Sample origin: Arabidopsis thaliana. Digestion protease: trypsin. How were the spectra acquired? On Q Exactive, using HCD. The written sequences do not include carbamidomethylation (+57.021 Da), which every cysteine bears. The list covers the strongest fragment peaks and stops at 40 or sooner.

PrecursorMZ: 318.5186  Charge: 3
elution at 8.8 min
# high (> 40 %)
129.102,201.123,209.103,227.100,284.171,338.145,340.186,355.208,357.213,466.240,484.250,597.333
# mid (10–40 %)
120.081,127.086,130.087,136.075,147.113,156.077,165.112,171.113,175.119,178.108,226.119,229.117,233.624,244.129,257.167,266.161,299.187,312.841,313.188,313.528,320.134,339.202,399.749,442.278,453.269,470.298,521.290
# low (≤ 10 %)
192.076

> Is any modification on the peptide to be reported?
The answer is no.

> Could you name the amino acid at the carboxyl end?
K, that is, lysine.

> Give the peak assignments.
147.113: y1, 284.171: y2, 355.208: y3, 178.108: y3²⁺, 484.250: y4, 597.333: y5, 244.129: b2, 357.213: b3, 470.298: b4, 129.102: y1-H2O, 130.087: y1-NH3, 266.161: y2-H2O, 466.240: y4-H2O, 233.624: y4-H2O²⁺, 226.119: b2-H2O, 227.100: b2-NH3, 339.202: b3-H2O, 340.186: b3-NH3, 453.269: b4-NH3, 312.841: parent-NH3³⁺, 201.123: int. DI-CO, 209.103: int. AH, 229.117: int. DI, 320.134: int. EAH-H2O, 338.145: int. EAH

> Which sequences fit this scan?
KDILEAHK
Estimated probability: 0.99

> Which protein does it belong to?
Photosystem I P700 chlorophyll a apoprotein A1 (psaA, P56766), residues 320 to 327 (other genes whose proteins hold it: 1).